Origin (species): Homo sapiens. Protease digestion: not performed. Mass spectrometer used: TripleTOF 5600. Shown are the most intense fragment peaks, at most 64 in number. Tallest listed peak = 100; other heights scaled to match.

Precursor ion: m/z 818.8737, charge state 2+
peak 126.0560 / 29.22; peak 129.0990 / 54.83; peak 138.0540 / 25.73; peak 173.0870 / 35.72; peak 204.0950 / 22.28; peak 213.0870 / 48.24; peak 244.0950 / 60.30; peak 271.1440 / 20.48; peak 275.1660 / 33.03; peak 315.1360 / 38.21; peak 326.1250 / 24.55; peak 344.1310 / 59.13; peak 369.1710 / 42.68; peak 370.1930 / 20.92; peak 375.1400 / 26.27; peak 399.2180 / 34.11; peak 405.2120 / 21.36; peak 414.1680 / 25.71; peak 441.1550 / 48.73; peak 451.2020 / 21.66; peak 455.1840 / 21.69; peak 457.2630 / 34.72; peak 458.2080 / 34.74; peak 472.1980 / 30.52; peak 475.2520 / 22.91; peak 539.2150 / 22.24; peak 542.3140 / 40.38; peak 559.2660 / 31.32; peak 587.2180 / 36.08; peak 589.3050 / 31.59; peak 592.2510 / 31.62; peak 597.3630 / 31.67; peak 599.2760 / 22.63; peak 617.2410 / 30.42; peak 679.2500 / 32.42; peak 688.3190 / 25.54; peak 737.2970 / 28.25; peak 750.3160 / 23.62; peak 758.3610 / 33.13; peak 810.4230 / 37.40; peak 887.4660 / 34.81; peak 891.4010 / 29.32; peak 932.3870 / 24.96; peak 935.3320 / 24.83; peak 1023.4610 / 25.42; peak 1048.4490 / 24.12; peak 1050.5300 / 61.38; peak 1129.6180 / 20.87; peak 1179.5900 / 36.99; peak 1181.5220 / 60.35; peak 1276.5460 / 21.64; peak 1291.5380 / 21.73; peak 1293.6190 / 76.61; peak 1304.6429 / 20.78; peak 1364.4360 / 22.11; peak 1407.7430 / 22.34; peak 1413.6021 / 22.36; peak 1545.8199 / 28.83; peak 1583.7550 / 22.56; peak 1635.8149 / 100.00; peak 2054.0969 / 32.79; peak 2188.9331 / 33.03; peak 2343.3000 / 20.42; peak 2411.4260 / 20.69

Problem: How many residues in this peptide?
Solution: Length: 14 residues.

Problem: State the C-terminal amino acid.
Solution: Glutamine (Q).

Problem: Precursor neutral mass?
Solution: The value is 1635.733 Da, the product of (m/z − 1.00728) and 2.

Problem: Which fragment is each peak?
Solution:
  213.09 b2+
  315.14 int. NEA
  344.13 b3+
  375.14 int. MNE
  475.25 y4+
  587.22 b5+
  589.31 y5+
  887.47 y8+
  1048.45 b9+
  1050.53 y9+
  1291.54 b11+
  1293.62 y11+

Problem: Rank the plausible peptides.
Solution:
* DPMNEYNALNEAKQ, 99%

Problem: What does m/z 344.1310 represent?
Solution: The peak at m/z 344.1310 is assigned to b3+, which represents the first 3 residues (DPM), charge 1+.

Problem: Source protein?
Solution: 45 kDa calcium-binding protein (SDF4, Q9BRK5), residues 308 to 321.